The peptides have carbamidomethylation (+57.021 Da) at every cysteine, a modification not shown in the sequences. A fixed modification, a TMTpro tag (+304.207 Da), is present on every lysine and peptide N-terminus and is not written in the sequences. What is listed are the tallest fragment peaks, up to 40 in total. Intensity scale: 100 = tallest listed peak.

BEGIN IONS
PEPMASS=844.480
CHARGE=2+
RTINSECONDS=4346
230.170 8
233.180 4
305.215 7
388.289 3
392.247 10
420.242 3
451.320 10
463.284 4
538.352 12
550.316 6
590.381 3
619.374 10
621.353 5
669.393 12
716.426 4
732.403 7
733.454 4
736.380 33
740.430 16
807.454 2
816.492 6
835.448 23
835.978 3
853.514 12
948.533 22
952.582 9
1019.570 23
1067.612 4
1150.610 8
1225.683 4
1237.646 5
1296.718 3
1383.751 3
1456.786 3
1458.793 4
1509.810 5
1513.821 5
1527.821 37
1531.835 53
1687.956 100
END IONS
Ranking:
1) SASADVLAMSK (confidence 99%)
Chemical formula: C60[13C]14H128N14[15N]4O23S
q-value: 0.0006
Species: Rattus norvegicus
Observed mass: 1686.945 Da
Peptide ends: one end was not made by the enzyme
Order not fixed by the main ion series: none
Ion assignments: tag ion (305.215) | b1 (392.247) | y1 (451.320) | b2 (463.284) | y2 (538.352) | b3 (550.316) | b4 (621.353) | y3 (669.393) | b5 (736.380) | y4 (740.430) | a6 (807.454) | b6 (835.448) | y5 (853.514) | b7 (948.533) | y6 (952.582) | b8 (1019.570) | y7 (1067.612) | b9 (1150.610) | y9 (1225.683) | b10 (1237.646) | y10 (1296.718) | precursor (1687.956)

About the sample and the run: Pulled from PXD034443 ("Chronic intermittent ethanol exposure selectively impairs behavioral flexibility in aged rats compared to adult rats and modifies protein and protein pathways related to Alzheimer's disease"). Biological source: Rattus norvegicus. Peptides were generated by digestion with trypsin. Spectrometer: Q Exactive HF.